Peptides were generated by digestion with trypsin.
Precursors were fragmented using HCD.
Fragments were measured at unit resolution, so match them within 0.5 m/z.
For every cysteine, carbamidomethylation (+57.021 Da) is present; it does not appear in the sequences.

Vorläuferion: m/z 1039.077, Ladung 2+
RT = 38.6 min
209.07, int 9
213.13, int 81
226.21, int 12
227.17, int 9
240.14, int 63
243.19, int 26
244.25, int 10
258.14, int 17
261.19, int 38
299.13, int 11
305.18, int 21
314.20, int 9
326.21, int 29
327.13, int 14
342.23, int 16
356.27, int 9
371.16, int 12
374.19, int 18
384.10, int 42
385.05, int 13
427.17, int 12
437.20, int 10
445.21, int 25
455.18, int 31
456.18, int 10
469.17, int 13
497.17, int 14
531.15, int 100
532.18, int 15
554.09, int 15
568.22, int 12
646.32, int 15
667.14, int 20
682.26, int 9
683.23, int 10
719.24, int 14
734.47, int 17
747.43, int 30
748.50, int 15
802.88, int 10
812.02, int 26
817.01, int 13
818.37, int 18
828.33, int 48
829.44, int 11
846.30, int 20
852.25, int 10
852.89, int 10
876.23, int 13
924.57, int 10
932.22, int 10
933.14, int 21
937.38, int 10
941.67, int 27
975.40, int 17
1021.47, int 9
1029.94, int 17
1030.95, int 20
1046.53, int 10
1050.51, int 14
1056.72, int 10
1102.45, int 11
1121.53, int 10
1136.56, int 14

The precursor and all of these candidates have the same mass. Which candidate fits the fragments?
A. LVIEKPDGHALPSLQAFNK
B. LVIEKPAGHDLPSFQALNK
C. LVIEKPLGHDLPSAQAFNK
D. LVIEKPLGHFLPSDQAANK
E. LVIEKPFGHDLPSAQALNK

Option E. How many b and y ions match? 10 for A, 13 for B, 10 for C, 11 for D and 17 for E.

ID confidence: 0.99
Annotated peaks:
b2: 213.13
y2-H2O: 243.19
y2: 261.19
b3: 326.21
y3-H2O: 356.27
y3: 374.19
a4 or y4-H2O: 427.17
b4-H2O: 437.20
y4: 445.21
b4: 455.18
b4 isotope: 456.18
y15²⁺: 812.02
y8: 828.33
y8 isotope: 829.44
y17²⁺: 933.14
b9: 1021.47
precursor-H2O²⁺: 1029.94
b10: 1136.56